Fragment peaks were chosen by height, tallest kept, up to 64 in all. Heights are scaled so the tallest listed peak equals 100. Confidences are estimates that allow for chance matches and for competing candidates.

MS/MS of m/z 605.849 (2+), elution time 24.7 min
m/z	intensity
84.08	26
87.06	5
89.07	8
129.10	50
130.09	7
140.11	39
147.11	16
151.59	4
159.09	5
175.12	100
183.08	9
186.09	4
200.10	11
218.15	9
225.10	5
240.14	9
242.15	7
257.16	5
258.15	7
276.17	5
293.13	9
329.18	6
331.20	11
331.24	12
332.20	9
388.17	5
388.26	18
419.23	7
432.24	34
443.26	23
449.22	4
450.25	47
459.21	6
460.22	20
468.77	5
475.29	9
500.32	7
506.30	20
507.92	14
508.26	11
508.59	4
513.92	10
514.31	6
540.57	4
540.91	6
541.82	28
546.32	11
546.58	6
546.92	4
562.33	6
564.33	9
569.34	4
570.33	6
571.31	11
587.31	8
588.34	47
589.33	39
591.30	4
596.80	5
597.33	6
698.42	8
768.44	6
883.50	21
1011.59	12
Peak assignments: 147.11 -> y1; 443.26 -> y4; 698.42 -> y6; 883.50 -> y8; 1011.59 -> y9; 506.30 -> y9²⁺; 570.33 -> y10²⁺; 200.10 -> b2; 768.44 -> b7; 468.77 -> b9²⁺; 129.10 -> y1-H2O; 130.09 -> y1-NH3; 257.16 -> y2-H2O; 258.15 -> y2-NH3; 329.18 -> y3-NH3; 183.08 -> b2-NH3; 84.08 -> imm(K-NH3)
Proposed sequence: AQKGQK(+56.03)APAQK (90%)
Modifications: propionylation on K6 | Formula: C52H91N17O16 | Calculated mass: 1209.6830 Da | Explained intensity: 27% | Bonds covered: 7 of 10 | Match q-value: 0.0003 | Protein: Large ribosomal subunit protein eL14 (RPL14, P50914) | Protein positions: 194-204 | Taxon: Homo sapiens

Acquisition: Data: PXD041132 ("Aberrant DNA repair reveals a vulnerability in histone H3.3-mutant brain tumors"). The biological material was derived from Homo sapiens. Sample details: strain: U2OS; material: cells (histone gel bands from total extract). Digestion: trypsin. The fragmentation method was HCD, and the measurements were made on Q Exactive HF.